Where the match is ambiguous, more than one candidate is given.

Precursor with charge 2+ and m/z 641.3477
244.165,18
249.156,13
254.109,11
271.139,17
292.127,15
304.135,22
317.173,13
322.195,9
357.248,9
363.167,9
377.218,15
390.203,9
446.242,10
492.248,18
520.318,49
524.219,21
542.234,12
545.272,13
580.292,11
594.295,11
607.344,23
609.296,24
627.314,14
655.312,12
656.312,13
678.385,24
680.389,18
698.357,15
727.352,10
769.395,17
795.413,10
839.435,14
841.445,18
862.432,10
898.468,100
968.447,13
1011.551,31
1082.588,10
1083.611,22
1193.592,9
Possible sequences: {"AQALGYASYLPK": "99%"}
Theoretical neutral mass: 1280.6765 Da
Precursor mass error: +3.4 ppm
Intensity explained: 44%
Bonds covered: 9 of 11
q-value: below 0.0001
Protein match: Mitochondrial inner membrane m-AAA protease component yta12 (yta12, Q9HGM3)
Position in protein: 587-598
Precursor neutral mass: 1280.681 Da
Residues whose order the peaks leave open: A1-Q2, P11-K12
Assignments: 898.47 (y8); 520.32 (y4); 1011.55 (y9); 678.39 (y6); 607.34 (y5); 841.45 (y7); 244.17 (y2); 271.14 (b3); 292.13 (internal GYA); 1082.59 (y10); 357.25 (y3)

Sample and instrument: Source organism: Schizosaccharomyces pombe 927. Anti-cMyc immunoprecipitation from mitochondria (Mg2+), short SDS-PAGE migration, Coomassie staining, in-gel trypsin digestion; nanoElute C18 Aurora column 100 min gradient, timsTOF Pro PASEF DDA, m/z 100-1700. Conditions of this sample: material: mitochondria; extract: anti-cMyc immunoprecipitate. The digesting enzyme was trypsin. Run on timsTOF Pro.